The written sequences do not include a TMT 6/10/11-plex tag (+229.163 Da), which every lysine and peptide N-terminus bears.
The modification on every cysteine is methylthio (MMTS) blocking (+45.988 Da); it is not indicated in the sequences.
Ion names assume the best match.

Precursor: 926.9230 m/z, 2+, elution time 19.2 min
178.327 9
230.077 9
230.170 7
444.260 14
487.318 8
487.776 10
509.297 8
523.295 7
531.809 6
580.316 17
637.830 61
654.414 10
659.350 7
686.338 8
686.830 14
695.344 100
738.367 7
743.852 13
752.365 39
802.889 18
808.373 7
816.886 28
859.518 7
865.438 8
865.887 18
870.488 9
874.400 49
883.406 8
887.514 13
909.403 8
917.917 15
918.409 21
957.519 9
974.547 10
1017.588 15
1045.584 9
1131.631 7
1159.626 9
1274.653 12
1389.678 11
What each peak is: 487.318 is b(2), 887.514 is b(6), 974.547 is b(7), 487.776 is b(7) 2+, 1045.584 is b(8), 523.295 is b(8) 2+, 1159.626 is b(9), 580.316 is b(9) 2+, 1274.653 is b(10), 637.830 is b(10) 2+, 1389.678 is b(11), 695.344 is b(11) 2+, 752.365 is b(12) 2+, 816.886 is b(13) 2+, 874.400 is b(14) 2+, 654.414 is b(4)-NH3, 870.488 is b(6)-NH3, 957.519 is b(7)-NH3, 686.338 is b(11)-H2O 2+, 686.830 is b(11)-NH3 2+, 743.852 is b(12)-NH3 2+, 808.373 is b(13)-NH3 2+, 865.887 is b(14)-NH3 2+, 859.518 is a(6), 1017.588 is a(8), 1131.631 is a(9), 917.917 is parent-H2O 2+, 918.409 is parent-NH3 2+, 230.077 is int(ND), 230.170 is tag ion
Candidate: TRLASESANDDNEDS - 99%
Chemical formula: C69[13C]4H118N21[15N]O34; Theoretical neutral mass: 1851.8285 Da; Error: +1.6 ppm; Explained intensity: 86%; Backbone bonds with an ion: 10 of 14

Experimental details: Derived from Mus musculus. Conditions of this sample: strain: C57BL/6J; material: quadriceps muscle; extract: TiO2 phosphopeptide enrichment (acetyl-lysine flow-through); sex: male; mixed groups: young, aged, aged + Corylin, pooled reference. Proteolysis: trypsin. Instrument = Orbitrap Fusion Lumos.